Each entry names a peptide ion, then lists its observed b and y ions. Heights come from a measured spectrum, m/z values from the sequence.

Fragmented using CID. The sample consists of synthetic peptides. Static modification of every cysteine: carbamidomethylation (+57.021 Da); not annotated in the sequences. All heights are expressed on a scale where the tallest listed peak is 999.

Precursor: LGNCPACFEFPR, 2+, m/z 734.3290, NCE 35
272.172/96 (y2)
285.156/38 (b3)
419.240/160 (y3)
428.195/29 (y6++)
445.186/128 (b4)
512.239/26 (y8++)
542.239/7 (b5)
548.283/83 (y4)
592.255/181 (y9++)
613.276/31 (b6)
649.276/73 (y10++)
677.787/59 (y11++)
695.351/157 (y5)
773.307/32 (b7)
855.382/133 (y6)
920.375/20 (b8)
926.419/67 (y7)
1023.472/999 (y8)
1049.418/77 (b9)
1183.502/76 (y9)
1196.486/85 (b10)
1293.539/10 (b11)
1297.545/5 (y10)
1354.567/5 (y11)

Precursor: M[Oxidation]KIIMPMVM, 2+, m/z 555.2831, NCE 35
249.127/140 (y2)
276.138/28 (b2)
317.177/9 (b5++)
380.167/42 (y3)
389.222/44 (b3)
431.223/86 (b7++)
477.220/779 (y4)
480.758/999 (b8++)
481.765/382 (y8++)
502.306/383 (b4)
608.260/280 (y5)
633.346/659 (b5)
721.345/18 (y6)
730.399/66 (b6)
834.429/23 (y7)
861.440/389 (b7)
960.508/301 (b8)
962.524/9 (y8)

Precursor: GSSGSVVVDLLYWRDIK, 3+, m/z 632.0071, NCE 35
232.093/3 (b3)
260.197/57 (y2)
266.166/4 (y4++)
289.114/5 (b4)
359.206/7 (y5++)
375.224/9 (y3)
376.146/6 (b5)
440.737/17 (y6++)
475.215/31 (b6)
531.325/2 (y4)
553.821/45 (y8++)
574.283/13 (b7)
611.335/55 (y9++)
660.869/56 (y10++)
673.352/4 (b8)
710.403/322 (y11++)
717.404/3 (y5)
759.938/182 (y12++)
760.399/182 (b14++)
788.378/5 (b9)
803.454/126 (y13++)
817.912/26 (b15++)
831.964/347 (y14++)
875.480/999 (y15++)
880.468/21 (y6)
1014.547/5 (b11)
1177.610/2 (b12)

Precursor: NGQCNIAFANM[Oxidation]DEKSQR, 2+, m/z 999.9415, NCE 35
300.130/42 (b3)
303.178/14 (y2)
390.210/211 (y3)
460.161/69 (b4)
512.230/14 (y8++)
518.305/336 (y4)
574.204/78 (b5)
621.283/27 (y10++)
647.347/877 (y5)
656.801/36 (y11++)
687.288/318 (b6)
713.343/88 (y12++)
758.325/151 (b7)
762.374/181 (y6)
770.365/26 (y13++)
805.340/5 (b14++)
850.380/219 (y14++)
905.393/288 (b8)
909.409/262 (y7)
912.886/7 (b16++)
942.920/321 (y16++)
976.431/158 (b9)
1023.452/411 (y8)
1090.474/61 (b10)
1094.490/999 (y9)
1237.509/31 (b11)
1241.558/828 (y10)
1312.595/972 (y11)
1352.536/207 (b12)
1425.679/162 (y12)
1481.578/65 (b13)
1539.722/76 (y13)
1609.673/131 (b14)
1699.753/47 (y14)
1824.764/90 (b16)

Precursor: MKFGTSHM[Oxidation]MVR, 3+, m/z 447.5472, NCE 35
175.119/17 (y1)
203.118/2 (y3++)
204.109/2 (b3++)
260.143/81 (b2)
274.187/15 (y2)
276.635/7 (y4++)
283.144/5 (b5++)
345.165/27 (y5++)
395.189/72 (b7++)
407.211/43 (b3)
439.205/70 (y7++)
464.233/8 (b4)
467.715/99 (y8++)
468.707/21 (b8++)
534.227/11 (b9++)
541.250/999 (y9++)
552.263/48 (y4)
565.280/225 (b5)
583.761/70 (b10++)
605.297/246 (y10++)
652.312/6 (b6)
689.322/11 (y5)
776.354/3 (y6)
789.371/2 (b7)
877.402/1 (y7)
934.423/1 (y8)
936.407/1 (b8)
1081.492/1 (y9)

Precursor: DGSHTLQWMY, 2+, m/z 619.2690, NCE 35
182.081/59 (y1)
260.088/3 (b3)
306.143/1 (b6++)
313.122/221 (y2)
370.172/2 (b7++)
397.147/16 (b4)
463.212/235 (b8++)
489.729/7 (y7++)
498.194/42 (b5)
499.201/217 (y3)
528.732/999 (b9++)
561.755/13 (y9++)
611.278/155 (b6)
627.260/16 (y4)
739.337/367 (b7)
740.344/130 (y5)
841.391/10 (y6)
925.416/561 (b8)
978.450/4 (y7)
1056.457/312 (b9)

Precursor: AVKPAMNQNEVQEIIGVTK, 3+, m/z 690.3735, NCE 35
234.152/11 (b5++)
248.160/215 (y2)
259.171/13 (y5++)
299.208/44 (b3)
347.229/96 (y3)
380.234/33 (y7++)
396.261/13 (b4)
404.250/431 (y4)
420.723/72 (b8++)
444.263/177 (y8++)
467.298/64 (b5)
477.745/82 (b9++)
493.798/188 (y9++)
517.334/398 (y5)
542.266/461 (b10++)
558.319/124 (y10++)
591.800/326 (b11++)
598.338/190 (b6)
615.340/165 (y11++)
630.419/394 (y6)
655.830/416 (b12++)
679.370/257 (y12++)
712.381/257 (b7)
720.351/266 (b13++)
736.391/177 (y13++)
759.461/487 (y7)
776.893/353 (b14++)
801.911/115 (y14++)
833.435/450 (b15++)
837.430/53 (y15++)
840.440/176 (b8)
861.946/296 (b16++)
885.956/935 (y16++)
887.520/999 (y8)
950.004/254 (y17++)
954.483/90 (b9)
962.004/187 (b18++)
986.588/424 (y9)
999.538/42 (y18++)
1083.525/183 (b10)
1115.631/70 (y10)
1182.594/162 (b11)
1229.674/53 (y11)
1310.652/10 (b12)

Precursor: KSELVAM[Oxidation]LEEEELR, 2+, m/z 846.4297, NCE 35
288.203/135 (y2)
345.177/32 (b3)
388.205/4 (b7++)
417.246/86 (y3)
458.261/63 (b4)
459.232/12 (y7++)
509.268/4 (b9++)
532.750/5 (y8++)
546.288/164 (y4)
557.329/250 (b5)
568.269/10 (y9++)
617.803/6 (y10++)
628.366/144 (b6)
638.310/5 (b11++)
674.345/16 (y11++)
675.331/263 (y5)
702.832/7 (b12++)
738.866/7 (y12++)
759.374/12 (b13++)
775.402/59 (b7)
782.382/76 (y13++)
804.373/339 (y6)
888.486/73 (b8)
917.457/380 (y7)
1017.529/105 (b9)
1064.493/328 (y8)
1135.530/999 (y9)
1146.571/90 (b10)
1234.598/352 (y10)
1275.614/61 (b11)
1347.682/132 (y11)
1404.656/136 (b12)
1476.725/76 (y12)
1517.740/50 (b13)
1563.757/148 (y13)

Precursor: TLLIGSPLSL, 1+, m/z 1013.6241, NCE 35
328.223/5 (b3)
332.218/8 (y3)
429.271/714 (y4)
441.307/46 (b4)
498.329/33 (b5)
516.303/127 (y5)
573.324/192 (y6)
585.361/325 (b6)
682.413/114 (b7)
686.408/418 (y7)
795.497/527 (b8)
799.492/517 (y8)
882.529/999 (b9)

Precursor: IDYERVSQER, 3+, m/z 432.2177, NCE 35
175.119/3 (y1)
216.614/1 (y3++)
229.118/103 (b2)
260.130/3 (y4++)
304.162/3 (y2)
309.664/1 (y5++)
339.166/4 (b5++)
387.714/23 (y6++)
388.701/8 (b6++)
392.182/5 (b3)
432.217/1 (b7++)
432.220/1 (y3)
452.236/55 (y7++)
496.246/1 (b8++)
519.252/13 (y4)
521.224/1 (b4)
533.767/999 (y8++)
560.767/2 (b9++)
591.281/689 (y9++)
618.321/2 (y5)
677.325/1 (b5)
776.394/1 (b6)
863.426/1 (b7)
991.484/1 (b8)

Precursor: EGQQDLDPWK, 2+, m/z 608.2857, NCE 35
187.071/4 (b2)
315.130/22 (b3)
333.192/40 (y2)
387.195/3 (y6++)
430.245/999 (y3)
443.188/31 (b4)
451.224/21 (y7++)
515.254/81 (y8++)
543.764/26 (y9++)
545.272/708 (y4)
558.215/51 (b5)
658.356/260 (y5)
671.299/58 (b6)
773.383/389 (y6)
786.326/216 (b7)
883.379/17 (b8)
901.441/186 (y7)
1029.500/5 (y8)
1069.458/45 (b9)
1086.521/11 (y9)

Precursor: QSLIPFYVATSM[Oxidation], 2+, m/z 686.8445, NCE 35
216.098/26 (b2)
253.085/83 (y2)
329.182/145 (b3)
354.133/69 (y3)
425.170/553 (y4)
442.266/468 (b4)
524.238/335 (y5)
539.319/19 (b5)
686.387/1 (b6)
687.302/1 (y6)
834.370/11 (y7)
849.451/260 (b7)
931.423/999 (y8)
948.519/683 (b8)
1019.556/101 (b9)
1044.507/15 (y9)
1120.604/55 (b10)
1157.591/2 (y10)
1207.636/51 (b11)